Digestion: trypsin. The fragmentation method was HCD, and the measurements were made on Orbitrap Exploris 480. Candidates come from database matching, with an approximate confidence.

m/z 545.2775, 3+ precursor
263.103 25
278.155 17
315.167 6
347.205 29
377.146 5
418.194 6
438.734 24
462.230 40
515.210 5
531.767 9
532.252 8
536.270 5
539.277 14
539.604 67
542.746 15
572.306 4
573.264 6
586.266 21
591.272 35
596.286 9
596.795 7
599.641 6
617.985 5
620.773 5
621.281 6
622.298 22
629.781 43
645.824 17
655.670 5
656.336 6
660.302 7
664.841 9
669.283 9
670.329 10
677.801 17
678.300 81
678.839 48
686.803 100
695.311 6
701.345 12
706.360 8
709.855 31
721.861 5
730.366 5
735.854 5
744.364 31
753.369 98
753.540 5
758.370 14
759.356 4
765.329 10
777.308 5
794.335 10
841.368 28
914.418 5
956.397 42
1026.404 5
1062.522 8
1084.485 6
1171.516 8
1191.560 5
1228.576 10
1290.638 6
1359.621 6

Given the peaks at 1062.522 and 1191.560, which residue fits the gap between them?
Observed difference: 129.038. Matching residue: glutamate (E). Residue mass: 129.043.

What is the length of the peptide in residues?
A total of 14 residues.

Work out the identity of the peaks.
* 278.155 = y2
* 438.734 = y7^2
* 1062.522 = y9
* 531.767 = y9^2
* 1191.560 = y10
* 596.286 = y10^2
* 1290.638 = y11
* 645.824 = y11^2
* 709.855 = y12^2
* 753.369 = y13^2
* 572.306 = b5
* 315.167 = b6^2
* 758.370 = b7
* 622.298 = b11^2
* 678.839 = b12^2
* 744.364 = b13^2
* 701.345 = y12-17^2
* 670.329 = b12-17^2
* 735.854 = b13-17^2
* 539.277 = precursor-18^3
* 539.604 = precursor-17^3

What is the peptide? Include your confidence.
KSQVEGEEREALMK
Reliability: 99%
Probably co-isolated: DFNSSKDYSEDTAR (3+, m/z 545.57): b2 263.103, y3 347.205, b3 377.146, y4 462.230, y5 591.272, b7 794.335, y7 841.368, y8 956.397, y9 1084.485